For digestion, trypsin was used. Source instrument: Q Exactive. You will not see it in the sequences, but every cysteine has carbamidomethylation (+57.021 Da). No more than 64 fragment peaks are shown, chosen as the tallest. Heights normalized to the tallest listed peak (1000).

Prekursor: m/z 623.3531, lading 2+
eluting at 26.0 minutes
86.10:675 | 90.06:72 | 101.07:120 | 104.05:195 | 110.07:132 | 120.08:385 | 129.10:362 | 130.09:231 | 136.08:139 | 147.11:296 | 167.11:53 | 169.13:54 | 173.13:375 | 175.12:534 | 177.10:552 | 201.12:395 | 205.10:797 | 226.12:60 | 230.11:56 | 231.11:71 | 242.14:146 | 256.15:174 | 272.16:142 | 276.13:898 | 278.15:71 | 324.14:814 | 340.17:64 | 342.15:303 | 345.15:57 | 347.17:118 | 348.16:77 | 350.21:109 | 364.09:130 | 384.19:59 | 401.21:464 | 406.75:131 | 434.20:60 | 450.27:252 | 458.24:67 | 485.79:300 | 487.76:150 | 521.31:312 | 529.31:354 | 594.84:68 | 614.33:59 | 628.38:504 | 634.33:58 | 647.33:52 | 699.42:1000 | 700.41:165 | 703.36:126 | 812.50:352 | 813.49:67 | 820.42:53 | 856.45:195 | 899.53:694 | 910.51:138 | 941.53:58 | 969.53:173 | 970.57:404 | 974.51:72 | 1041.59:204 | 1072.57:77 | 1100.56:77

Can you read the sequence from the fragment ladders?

Taking the precursor at m/z 623.3531 with its charge of 2+, we get a neutral mass of 1244.692 Da.

From the C-terminus, the y series, with water plus one proton (19.018) as its origin:
y1 175.12: +156.10 = R
y3 401.21: +226.09 = possibly E + P
y4 529.31: +128.10 = K
y5 628.38: +99.07 = V
y6 699.42: +71.04 = A
y7 812.50: +113.08 = L/I
y8 899.53: +87.03 = S
y9 970.57: +71.04 = A
y10 1041.59: +71.02 = A
Step from the last y ion to MH+: 204.11 = possibly F + G

The b series goes from the N-terminus, and its starting value is a proton (1.007):
b2 205.10: +204.09 = possibly F + G
b3 276.13: +71.03 = A
b4 347.17: +71.04 = A
b5 434.20: +87.03 = S

Putting the steps together: [204.09]AASLAVK[226.09]R. This is not a full sequence. L stands for leucine or isoleucine, which have the same mass.

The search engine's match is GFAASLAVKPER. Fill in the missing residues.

- GF: calculated 204.090, observed 204.09
- PE: calculated 226.095, observed 226.09
Total: 1244.688 Da calculated, 1244.692 Da from the precursor.

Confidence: 99%
Identified fragments: 175.12 = y1; 401.21 = y3; 529.31 = y4; 628.38 = y5; 699.42 = y6; 350.21 = y6++; 812.50 = y7; 406.75 = y7++; 899.53 = y8; 450.27 = y8++; 970.57 = y9; 485.79 = y9++; 1041.59 = y10; 521.31 = y10++; 594.84 = y11++; 205.10 = b2; 276.13 = b3; 347.17 = b4; 434.20 = b5; 384.19 = y3-NH3; 177.10 = a2; 173.13 = int. SL-CO; 201.12 = int. SL; 230.11 = int. AAS; 272.16 = int. ASL; 86.10 = Imm-L/I; 120.08 = Imm-F